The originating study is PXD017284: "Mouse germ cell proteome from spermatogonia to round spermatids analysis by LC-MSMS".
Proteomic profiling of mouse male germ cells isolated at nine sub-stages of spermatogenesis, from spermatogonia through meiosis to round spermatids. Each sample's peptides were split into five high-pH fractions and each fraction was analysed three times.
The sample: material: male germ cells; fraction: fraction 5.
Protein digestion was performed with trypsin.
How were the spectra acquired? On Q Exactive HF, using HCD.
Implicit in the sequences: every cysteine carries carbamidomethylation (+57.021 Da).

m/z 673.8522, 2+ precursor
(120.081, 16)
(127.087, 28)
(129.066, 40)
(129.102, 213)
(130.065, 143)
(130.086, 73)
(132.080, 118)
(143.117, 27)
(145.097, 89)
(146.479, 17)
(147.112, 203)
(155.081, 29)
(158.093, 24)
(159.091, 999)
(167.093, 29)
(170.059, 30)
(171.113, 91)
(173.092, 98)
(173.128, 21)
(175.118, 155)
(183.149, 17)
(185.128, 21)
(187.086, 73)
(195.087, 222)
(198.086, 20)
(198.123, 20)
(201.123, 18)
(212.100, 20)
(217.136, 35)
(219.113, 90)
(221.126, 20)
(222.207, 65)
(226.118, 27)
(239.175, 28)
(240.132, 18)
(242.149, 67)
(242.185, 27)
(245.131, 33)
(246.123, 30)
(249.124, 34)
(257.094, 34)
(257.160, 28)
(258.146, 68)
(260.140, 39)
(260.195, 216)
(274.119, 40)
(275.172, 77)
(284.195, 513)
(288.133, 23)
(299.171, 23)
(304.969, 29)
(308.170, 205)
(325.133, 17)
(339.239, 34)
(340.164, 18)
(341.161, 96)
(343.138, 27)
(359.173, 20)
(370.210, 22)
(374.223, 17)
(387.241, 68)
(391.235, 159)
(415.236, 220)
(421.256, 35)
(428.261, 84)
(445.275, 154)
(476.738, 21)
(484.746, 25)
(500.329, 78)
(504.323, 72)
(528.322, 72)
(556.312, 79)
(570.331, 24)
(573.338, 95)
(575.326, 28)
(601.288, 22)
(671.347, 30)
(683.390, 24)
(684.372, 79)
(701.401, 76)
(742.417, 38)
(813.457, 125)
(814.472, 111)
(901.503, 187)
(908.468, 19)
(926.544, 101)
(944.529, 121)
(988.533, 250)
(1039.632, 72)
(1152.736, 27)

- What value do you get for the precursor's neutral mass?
  In daltons, 1345.690, from (m/z − 1.00728) × 2.

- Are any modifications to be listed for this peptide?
  No modifications to list.

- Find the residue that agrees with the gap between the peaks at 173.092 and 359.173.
  Spacing 186.081 -> tryptophan (W), residue mass 186.079.

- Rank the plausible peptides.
  ATWSSLQQGLQK - secure, 99%

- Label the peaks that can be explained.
  147.112 is y1; 275.172 is y2; 445.275 is y4; 573.338 is y5; 701.401 is y6; 814.472 is y7; 901.503 is y8; 988.533 is y9; 173.092 is b2; 359.173 is b3; 129.102 is y1-H2O; 130.086 is y1-NH3; 257.160 is y2-H2O; 258.146 is y2-NH3; 556.312 is y5-NH3; 684.372 is y6-NH3; 155.081 is b2-H2O; 341.161 is b3-H2O; 145.097 is a2; 299.171 is internal QGL; 370.210 is internal LQQ; 159.091 is imm(W)
Likely also present: GHLLLAATPGLAGR, charge 2, m/z 673.89; its peaks: 175.118 is y1; 195.087 is b2; 308.170 is b3; 421.256 is b4; 570.331 is y6; 742.417 is y8; 813.457 is y9; 926.544 is y10